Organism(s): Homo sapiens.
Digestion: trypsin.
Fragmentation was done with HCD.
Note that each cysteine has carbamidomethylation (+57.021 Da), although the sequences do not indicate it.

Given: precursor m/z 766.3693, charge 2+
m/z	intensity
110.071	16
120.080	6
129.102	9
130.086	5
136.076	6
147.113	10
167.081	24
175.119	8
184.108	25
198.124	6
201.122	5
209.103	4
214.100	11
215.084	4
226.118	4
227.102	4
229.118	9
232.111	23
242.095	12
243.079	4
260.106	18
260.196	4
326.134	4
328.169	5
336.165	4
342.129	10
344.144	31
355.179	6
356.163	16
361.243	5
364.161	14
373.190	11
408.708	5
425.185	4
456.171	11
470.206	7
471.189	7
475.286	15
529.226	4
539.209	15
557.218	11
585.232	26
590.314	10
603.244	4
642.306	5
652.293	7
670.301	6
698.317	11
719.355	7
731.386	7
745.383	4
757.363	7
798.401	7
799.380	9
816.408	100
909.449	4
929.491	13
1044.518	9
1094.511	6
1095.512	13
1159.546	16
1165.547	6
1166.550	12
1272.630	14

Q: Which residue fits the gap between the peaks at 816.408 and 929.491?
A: The separation is 113.083, consistent with leucine or isoleucine (L/I) at residue mass 113.084.

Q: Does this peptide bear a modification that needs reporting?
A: Negative.

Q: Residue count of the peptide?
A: Its length is 13 residues.

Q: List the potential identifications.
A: QMLDDIPEDNTLK
Certainty: 0.99

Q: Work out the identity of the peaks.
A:
ion	m/z
y1-18	129.10
y1-17	130.09
y1	147.11
int LD-28	201.12
int PE	227.10
int LD	229.12
a2	232.11
b2-18	242.10
b2-17	243.08
b2	260.11
y2	260.20
int PED	342.13
int LDD	344.14
b3-18	355.18
b3-17	356.16
y3	361.24
b3	373.19
y7^2	408.71
int PEDN	456.17
b4-18	470.21
b4-17	471.19
y4	475.29
int PEDNT	557.22
b5-18	585.23
y5	590.31
b5	603.24
int PEDNTL	670.30
b6-18	698.32
y6	719.36
prec-18^2	757.36
y7-18	798.40
y7-17	799.38
y7	816.41
y8	929.49
y9	1044.52
y10	1159.55
y11	1272.63